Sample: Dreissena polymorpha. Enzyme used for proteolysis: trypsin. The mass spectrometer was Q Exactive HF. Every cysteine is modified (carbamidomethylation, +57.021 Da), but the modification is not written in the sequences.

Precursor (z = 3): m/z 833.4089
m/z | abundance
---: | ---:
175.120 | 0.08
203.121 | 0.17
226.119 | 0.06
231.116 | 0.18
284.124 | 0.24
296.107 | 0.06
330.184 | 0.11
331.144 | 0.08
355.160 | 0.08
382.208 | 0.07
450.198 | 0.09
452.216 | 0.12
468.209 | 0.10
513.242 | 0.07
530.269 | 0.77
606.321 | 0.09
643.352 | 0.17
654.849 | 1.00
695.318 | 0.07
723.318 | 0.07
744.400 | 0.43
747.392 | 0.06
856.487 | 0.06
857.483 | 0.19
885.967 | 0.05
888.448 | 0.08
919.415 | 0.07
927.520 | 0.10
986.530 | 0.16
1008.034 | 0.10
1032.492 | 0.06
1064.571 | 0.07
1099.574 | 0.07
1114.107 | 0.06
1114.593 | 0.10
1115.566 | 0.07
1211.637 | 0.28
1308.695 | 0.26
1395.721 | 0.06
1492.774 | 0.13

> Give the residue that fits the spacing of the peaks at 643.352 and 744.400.
The separation is 101.048, consistent with threonine (T) at residue mass 101.048.

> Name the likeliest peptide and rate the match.
GLCYSAAPGEPSPPQEITLPSNGR
Estimated probability: 90%

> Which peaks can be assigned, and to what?
175.120,y1
226.119,internal-PQ
284.124,internal-PGE
331.144,b3
355.160,internal-PQE
452.216,internal-PPQE
468.209,internal-PGEPS
513.242,y5-17
530.269,y5
606.321,y11^2+
643.352,y6
654.849,y12^2+
695.318,a7
723.318,b7
744.400,y7
857.483,y8
888.448,y17^2+
986.530,y9
1114.593,y10
1211.637,y11
1308.695,y12
1395.721,y13
1492.774,y14